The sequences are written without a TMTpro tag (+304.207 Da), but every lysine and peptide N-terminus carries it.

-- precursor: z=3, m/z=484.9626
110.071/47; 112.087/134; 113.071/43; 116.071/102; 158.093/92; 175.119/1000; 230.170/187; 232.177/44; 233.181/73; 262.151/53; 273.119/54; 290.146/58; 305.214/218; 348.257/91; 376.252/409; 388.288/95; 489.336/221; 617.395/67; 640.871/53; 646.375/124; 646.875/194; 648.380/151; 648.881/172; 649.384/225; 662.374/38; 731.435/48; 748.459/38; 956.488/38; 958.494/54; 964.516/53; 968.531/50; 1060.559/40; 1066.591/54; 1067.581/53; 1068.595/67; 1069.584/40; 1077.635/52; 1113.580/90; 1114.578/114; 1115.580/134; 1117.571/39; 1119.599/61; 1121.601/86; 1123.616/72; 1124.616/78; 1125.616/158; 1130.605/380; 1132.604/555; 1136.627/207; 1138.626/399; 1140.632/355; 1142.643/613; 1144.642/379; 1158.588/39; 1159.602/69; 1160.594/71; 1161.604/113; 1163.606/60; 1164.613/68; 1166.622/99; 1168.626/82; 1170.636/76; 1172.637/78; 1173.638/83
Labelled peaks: 175.119 -> y1 +R; 290.146 -> y2 +D; 1077.635 -> y6; 376.252 -> b1 +A; 489.336 -> b2 +I; 617.395 -> b3 +Q; 731.435 -> b4 +N; 158.093 -> y1-NH3; 273.119 -> y2-NH3; 348.257 -> a1; 112.087 -> imm R-NH3; 305.214 -> tag ion
ID: AIQNKDR [very high, 99%]
Modified residues: only the fixed ones; Calculated monoisotopic mass: 1451.8706 Da; Precursor error: -3.2 ppm; Backbone bonds with an ion: 6 of 6; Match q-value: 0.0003; Protein: SERPINE1 mRNA-binding protein 1 (SERBP1, Q8NC51); Residues: 295-301; Observed mass: 1451.866 Da; Stretches of unproven order: none

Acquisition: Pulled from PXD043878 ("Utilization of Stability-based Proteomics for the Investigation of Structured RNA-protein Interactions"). In terms of species, the sample is from Homo sapiens. Cleaved with trypsin. Acquisition: HCD on Orbitrap Exploris 480.